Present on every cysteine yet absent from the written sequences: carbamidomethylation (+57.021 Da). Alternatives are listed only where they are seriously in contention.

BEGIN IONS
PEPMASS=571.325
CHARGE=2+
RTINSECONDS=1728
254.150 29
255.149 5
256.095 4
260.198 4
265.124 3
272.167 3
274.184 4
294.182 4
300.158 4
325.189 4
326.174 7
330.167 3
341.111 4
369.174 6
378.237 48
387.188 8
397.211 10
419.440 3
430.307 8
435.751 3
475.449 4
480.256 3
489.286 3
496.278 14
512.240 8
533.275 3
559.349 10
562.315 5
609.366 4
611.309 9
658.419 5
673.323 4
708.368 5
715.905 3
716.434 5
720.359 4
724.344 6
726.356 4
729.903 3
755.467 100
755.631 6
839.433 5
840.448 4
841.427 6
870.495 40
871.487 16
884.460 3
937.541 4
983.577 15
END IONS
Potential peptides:
- GTLDPVEAVLK, confident
Matched intensity: 69% | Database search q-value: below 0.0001 | From protein: SCP2 domain-containing protein (MXAN_3475, Q1D6Q2) | Stretches of unproven order: G1-T2, A8-V9, L10-K11
Peak annotations:
* 254.150 = b(3)-H2O
* 260.198 = y(2)
* 300.158 = VEA internal
* 326.174 = LDP internal
* 330.167 = TLD internal
* 369.174 = b(4)-H2O
* 378.237 = y(7)²⁺
* 387.188 = b(4)
* 397.211 = PVEA internal
* 430.307 = y(4)
* 435.751 = y(8)²⁺
* 496.278 = PVEAV internal
* 559.349 = y(5)
* 609.366 = PVEAVL internal
* 658.419 = y(6)
* 755.467 = y(7)
* 870.495 = y(8)
* 983.577 = y(9)

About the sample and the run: Derived from Myxococcus xanthus DK 1622. Sample details: strain: DK1622 background; material: cells. Proteins were subjected to digestion with trypsin. Acquisition: HCD on Orbitrap Exploris 480.